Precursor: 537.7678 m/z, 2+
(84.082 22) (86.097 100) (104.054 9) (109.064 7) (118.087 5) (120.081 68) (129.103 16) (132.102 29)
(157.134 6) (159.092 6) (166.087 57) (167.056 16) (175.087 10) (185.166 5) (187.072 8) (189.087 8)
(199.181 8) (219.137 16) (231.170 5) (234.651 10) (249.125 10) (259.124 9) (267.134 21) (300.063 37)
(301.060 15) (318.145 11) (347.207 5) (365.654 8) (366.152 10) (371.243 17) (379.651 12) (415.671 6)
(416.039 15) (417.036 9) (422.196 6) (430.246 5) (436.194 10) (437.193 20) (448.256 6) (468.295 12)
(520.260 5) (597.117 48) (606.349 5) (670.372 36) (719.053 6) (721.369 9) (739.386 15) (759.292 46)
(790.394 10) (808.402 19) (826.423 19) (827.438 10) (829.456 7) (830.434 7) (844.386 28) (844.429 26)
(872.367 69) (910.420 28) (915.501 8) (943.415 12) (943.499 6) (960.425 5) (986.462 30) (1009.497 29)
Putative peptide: KAFTWSSTF
Reliability: very strong
Intensity explained: 21%; Backbone bonds with an ion: 5 of 8; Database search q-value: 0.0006; Organism: Homo sapiens; Stretches of unproven order: K1-F3, W5-S6
Annotated peaks: 84.082 [Imm-K-NH3]; 120.081 [Imm-F]; 159.092 [Imm-W]; 166.087 [y1]; 249.125 [y2-H2O]; 267.134 [y2]; 347.207 [b3]; 430.246 [b4-H2O]; 448.256 [b4]; 721.369 [b6]; 790.394 [b7-H2O]; 808.402 [b7]

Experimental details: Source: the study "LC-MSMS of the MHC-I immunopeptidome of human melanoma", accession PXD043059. The sample is from Homo sapiens. Take into account that no protease digestion was applied to these peptides. Instrument of acquisition: orbitrap.